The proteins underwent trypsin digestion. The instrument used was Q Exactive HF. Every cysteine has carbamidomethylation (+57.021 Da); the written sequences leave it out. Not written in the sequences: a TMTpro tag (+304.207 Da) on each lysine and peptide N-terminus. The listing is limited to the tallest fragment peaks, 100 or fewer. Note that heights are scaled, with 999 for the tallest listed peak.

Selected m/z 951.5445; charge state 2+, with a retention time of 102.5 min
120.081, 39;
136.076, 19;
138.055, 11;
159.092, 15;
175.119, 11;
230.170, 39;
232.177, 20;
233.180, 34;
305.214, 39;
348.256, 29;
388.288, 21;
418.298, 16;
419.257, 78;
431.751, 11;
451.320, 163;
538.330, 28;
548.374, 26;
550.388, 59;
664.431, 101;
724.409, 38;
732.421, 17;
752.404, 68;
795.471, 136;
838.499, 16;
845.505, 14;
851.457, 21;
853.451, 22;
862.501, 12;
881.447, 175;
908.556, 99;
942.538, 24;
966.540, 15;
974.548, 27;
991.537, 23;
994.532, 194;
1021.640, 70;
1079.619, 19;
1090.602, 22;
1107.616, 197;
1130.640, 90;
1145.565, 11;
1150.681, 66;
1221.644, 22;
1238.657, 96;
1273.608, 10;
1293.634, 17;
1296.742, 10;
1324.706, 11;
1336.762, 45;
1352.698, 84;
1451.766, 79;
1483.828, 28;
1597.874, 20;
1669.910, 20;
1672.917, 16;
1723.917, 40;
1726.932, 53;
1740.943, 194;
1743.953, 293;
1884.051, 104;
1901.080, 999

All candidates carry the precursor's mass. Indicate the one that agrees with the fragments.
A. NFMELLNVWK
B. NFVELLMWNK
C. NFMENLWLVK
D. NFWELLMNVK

Which one? D, NFWELLMNVK. Totals of matched b and y ions: 5 for A, 5 for B, 7 for C and 17 for D.

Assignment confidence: very high
Peak identities: y1 at 451.32 | y2 at 550.39 | y3 at 664.43 | y4 at 795.47 | y5 at 908.56 | y6 at 1021.64 | y7 at 1150.68 | y8 at 1336.76 | y9 at 1483.83 | b1 at 419.26 | b3 at 752.40 | b4 at 881.45 | b5 at 994.53 | b6 at 1107.62 | b7 at 1238.66 | b8 at 1352.70 | b9 at 1451.77 | a2 at 538.33 | a3 at 724.41 | a4 at 853.45 | a5 at 966.54 | a6 at 1079.62 | a8 at 1324.71 | p-H2O^2 at 942.54 | imm F at 120.08 | imm W at 159.09 | cleaved tag at 305.21